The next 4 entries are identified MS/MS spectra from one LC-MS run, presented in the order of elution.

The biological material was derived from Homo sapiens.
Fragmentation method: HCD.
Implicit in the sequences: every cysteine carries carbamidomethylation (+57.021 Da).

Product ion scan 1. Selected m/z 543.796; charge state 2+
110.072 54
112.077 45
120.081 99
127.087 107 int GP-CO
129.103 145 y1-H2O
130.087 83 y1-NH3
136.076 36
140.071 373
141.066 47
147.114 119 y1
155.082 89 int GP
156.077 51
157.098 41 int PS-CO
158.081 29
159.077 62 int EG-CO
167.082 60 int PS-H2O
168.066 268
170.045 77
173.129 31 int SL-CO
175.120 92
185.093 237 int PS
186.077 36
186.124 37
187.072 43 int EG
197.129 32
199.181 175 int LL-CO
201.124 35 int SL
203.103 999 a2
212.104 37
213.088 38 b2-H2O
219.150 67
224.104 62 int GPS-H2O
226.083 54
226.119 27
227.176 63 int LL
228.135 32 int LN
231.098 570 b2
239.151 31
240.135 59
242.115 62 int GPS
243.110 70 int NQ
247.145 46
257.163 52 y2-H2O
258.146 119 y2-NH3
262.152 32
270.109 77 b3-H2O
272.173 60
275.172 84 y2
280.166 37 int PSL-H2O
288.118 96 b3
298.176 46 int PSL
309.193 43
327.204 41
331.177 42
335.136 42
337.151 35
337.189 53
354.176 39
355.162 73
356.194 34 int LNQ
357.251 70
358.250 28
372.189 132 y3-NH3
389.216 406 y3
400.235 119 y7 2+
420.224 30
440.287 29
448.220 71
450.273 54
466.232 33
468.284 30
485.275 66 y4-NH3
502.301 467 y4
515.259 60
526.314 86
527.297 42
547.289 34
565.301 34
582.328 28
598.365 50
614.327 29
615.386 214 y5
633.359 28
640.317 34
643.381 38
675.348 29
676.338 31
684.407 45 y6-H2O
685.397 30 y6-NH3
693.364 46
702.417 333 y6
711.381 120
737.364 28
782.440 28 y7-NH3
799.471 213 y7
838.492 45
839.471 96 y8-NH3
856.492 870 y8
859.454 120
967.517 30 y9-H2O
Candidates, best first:
1) TEGPSLLNQK (0.99)
Elemental formula: C46H79N13O17; Theoretical neutral mass: 1085.5717 Da; Protein match: Solute carrier family 2, facilitated glucose transporter member 12 (SLC2A12, Q8TD20); Order taken from the database: T1-E2

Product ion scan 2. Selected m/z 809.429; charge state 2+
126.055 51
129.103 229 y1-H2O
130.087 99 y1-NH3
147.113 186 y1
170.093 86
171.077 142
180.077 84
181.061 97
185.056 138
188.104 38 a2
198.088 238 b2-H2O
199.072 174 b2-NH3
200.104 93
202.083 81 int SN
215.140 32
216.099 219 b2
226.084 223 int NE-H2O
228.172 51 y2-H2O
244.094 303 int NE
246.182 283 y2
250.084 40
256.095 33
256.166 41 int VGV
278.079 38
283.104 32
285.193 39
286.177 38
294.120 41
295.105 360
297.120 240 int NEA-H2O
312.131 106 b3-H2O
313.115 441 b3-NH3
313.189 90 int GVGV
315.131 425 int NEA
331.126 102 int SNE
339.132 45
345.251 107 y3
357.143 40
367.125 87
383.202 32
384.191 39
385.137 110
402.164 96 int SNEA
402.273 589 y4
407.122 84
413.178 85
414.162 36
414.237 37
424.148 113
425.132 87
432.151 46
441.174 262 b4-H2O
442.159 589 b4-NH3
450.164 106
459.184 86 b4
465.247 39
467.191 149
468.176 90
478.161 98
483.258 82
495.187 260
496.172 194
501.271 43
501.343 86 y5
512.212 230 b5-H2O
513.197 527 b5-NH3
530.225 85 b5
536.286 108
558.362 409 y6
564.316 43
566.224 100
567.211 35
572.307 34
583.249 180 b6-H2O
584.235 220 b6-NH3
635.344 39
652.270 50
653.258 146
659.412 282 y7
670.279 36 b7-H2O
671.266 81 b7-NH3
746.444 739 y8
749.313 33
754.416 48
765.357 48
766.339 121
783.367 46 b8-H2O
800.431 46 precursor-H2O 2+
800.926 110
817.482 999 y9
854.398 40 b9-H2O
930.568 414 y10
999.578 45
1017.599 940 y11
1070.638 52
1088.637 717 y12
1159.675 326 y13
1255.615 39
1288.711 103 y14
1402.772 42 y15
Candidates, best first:
1) QSNEAASLASTGVGVVK (0.99)
Elemental formula: C67H116N20O26; Theoretical neutral mass: 1616.8370 Da; Protein match: Solute carrier family 2, facilitated glucose transporter member 12 (SLC2A12, Q8TD20); Order taken from the database: Q1-S2

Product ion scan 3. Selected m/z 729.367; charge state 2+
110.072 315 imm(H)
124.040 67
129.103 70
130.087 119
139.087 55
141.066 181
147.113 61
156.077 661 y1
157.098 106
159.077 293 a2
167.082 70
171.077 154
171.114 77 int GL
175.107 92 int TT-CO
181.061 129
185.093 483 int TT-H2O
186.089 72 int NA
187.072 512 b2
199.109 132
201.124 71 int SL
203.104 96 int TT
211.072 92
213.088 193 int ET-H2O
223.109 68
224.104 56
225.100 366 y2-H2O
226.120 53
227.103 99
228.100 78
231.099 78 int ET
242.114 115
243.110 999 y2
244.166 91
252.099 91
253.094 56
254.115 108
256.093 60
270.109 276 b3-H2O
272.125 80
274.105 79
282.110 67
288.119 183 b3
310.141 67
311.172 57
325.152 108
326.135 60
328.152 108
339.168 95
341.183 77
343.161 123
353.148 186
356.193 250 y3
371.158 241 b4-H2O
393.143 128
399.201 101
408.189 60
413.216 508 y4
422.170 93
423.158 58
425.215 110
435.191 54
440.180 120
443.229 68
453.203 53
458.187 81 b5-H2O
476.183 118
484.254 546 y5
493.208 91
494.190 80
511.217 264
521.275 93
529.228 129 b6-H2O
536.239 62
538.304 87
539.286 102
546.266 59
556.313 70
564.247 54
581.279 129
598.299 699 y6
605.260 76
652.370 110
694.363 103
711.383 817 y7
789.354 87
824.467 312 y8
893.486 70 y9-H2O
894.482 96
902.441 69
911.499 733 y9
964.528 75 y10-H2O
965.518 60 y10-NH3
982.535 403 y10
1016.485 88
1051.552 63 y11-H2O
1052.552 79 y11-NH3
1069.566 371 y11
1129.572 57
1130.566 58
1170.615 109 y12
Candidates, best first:
1) GETTSASLLNAGLSH (0.99)
Elemental formula: C60H100N18O24; Theoretical neutral mass: 1456.7158 Da; Protein match: Solute carrier family 2, facilitated glucose transporter member 12 (SLC2A12, Q8TD20); Order taken from the database: G1-E2

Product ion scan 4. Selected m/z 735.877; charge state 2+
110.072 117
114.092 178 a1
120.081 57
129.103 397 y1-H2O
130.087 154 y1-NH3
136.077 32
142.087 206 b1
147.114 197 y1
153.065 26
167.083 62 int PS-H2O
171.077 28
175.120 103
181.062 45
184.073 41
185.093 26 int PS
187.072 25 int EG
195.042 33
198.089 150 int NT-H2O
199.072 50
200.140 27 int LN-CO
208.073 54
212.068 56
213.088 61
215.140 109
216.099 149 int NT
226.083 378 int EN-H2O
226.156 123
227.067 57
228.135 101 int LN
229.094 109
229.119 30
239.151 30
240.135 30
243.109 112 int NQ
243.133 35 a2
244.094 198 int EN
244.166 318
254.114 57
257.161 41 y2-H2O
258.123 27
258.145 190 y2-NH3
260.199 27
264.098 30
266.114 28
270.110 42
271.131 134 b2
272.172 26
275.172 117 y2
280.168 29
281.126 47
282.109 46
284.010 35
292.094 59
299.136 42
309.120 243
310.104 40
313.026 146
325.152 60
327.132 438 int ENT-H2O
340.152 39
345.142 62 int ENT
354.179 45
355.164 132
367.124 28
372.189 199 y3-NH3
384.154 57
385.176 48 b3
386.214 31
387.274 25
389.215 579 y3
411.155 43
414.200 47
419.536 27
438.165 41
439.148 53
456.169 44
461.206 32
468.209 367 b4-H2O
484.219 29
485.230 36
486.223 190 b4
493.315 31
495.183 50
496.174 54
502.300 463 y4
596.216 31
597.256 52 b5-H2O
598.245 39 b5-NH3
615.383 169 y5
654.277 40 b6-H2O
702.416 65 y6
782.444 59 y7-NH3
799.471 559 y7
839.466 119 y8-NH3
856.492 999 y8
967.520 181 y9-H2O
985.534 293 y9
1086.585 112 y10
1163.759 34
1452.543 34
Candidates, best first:
1) (ac)-VENTEGPSLLNQK (0.99)
Elemental formula: C62H103N17O24; Theoretical neutral mass: 1469.7362 Da; Protein match: Solute carrier family 2, facilitated glucose transporter member 12 (SLC2A12, Q8TD20); Order taken from the database: none